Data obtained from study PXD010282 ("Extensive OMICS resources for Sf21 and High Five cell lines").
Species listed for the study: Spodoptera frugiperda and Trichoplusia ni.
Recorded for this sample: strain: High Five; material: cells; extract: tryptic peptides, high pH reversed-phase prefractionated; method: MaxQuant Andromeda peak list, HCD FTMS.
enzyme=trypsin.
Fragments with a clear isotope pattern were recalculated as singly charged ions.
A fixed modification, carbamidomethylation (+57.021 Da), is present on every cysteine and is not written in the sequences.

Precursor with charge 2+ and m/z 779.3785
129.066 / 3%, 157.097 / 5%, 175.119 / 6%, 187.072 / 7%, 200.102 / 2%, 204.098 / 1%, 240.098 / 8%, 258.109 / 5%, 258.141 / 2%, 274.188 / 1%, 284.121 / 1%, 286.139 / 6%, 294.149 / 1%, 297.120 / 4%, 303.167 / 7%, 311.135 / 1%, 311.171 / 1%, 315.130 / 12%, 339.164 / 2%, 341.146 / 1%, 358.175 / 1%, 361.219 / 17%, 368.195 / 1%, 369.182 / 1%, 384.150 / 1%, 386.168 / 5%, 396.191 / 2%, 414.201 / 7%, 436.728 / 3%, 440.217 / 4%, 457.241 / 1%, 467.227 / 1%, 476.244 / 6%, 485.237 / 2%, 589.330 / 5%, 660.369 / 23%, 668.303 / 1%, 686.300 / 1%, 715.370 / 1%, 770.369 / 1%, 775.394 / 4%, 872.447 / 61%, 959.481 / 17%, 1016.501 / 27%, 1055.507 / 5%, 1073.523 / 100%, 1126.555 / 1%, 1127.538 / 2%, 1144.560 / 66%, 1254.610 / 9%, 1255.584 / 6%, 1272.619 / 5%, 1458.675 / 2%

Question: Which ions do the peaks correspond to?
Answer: 175.119 y1, 274.188 y2, 361.219 y3, 476.244 y4, 589.330 y5, 660.369 y6, 775.394 y7, 872.447 y8, 436.728 y8^2+, 959.481 y9, 1016.501 y10, 1073.523 y11, 1144.560 y12, 1272.619 y13, 1458.675 y15, 157.097 b2, 286.139 b3, 414.201 b4, 485.237 b5, 1055.507 y11-18, 1126.555 y12-18, 1127.538 y12-17, 1254.610 y13-18, 1255.584 y13-17, 396.191 b4-18, 467.227 b5-18, 668.303 b8-18, 457.241 a5, 770.369 precursor-18^2+, 129.066 int. AG, 187.072 int. GE, 200.102 int. QA, 240.098 int. EQ-18, 258.109 int. EQ, 297.120 int. GEQ-18, 315.130 int. GEQ, 386.168 int. GEQA

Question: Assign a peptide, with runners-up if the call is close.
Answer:
1. VGEQAGGSPDALDSVR - 99%

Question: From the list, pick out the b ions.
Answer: b2, b3, b4 and b5.